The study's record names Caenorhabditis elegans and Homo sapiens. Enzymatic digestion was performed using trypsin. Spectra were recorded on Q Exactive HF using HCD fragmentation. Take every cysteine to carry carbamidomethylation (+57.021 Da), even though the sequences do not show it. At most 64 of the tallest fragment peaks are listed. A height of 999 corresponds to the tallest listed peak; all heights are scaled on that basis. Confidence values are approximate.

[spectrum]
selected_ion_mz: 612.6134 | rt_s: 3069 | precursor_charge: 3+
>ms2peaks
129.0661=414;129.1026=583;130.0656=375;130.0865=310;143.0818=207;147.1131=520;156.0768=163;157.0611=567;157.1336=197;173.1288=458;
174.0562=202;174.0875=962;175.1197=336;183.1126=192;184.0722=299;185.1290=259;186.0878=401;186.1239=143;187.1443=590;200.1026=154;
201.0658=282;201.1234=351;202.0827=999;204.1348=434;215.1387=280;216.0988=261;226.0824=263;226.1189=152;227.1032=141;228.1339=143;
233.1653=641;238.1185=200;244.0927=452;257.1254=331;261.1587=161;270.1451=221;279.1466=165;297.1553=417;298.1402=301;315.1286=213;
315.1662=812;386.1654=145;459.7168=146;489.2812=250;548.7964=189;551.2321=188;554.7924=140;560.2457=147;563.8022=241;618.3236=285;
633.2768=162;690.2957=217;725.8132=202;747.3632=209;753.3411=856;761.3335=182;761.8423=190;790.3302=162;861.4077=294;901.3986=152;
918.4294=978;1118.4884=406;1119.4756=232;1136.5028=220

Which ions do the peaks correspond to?
202.0827 b2, 918.4294 y8, 174.0875 a2, 315.1662 b3, 129.1026 y1-H2O, 147.1131 y1, 173.1288 internal SL-CO, 244.0927 internal NE, 204.1348 y2, 297.1553 b3-H2O, 1118.4884 y9-H2O, 186.0878 internal AN, 201.1234 internal SL, 257.1254 internal AAN, 130.0865 y1-NH3, 298.1402 b3-NH3, 184.0722 b2-H2O, 861.4077 y7, 618.3236 y5, 226.0824 internal NE-H2O, 216.0988 internal NE-CO, 185.1290 internal LA, 489.2812 y4, 1119.4756 y9-NH3, 1136.5028 y9, 690.2957 y11(2+), 315.1286 internal ANE, 747.3632 y6, 143.0818 internal AA, 725.8132 y12(2+), 157.1336 internal LA-CO, 183.1126 internal SL-H2O, 761.3335 y13(2+), 633.2768 y10(2+), 901.3986 y8-NH3, 560.2457 y9-NH3(2+), 459.7168 y8(2+), 386.1654 internal AANE, 186.1239 y2-H2O

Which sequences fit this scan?
NSLAANEW[Dioxidation]GNEEREGK, high

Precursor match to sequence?
A theoretical m/z of 612.6100 puts the error at +5.5 ppm.

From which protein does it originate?
32 kDa beta-galactoside-binding lectin (lec-1, P36573, Caenorhabditis elegans), residues 206 to 221.

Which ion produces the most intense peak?
It is b2 at m/z 202.0827: the first 2 residues (NS), charge 1+.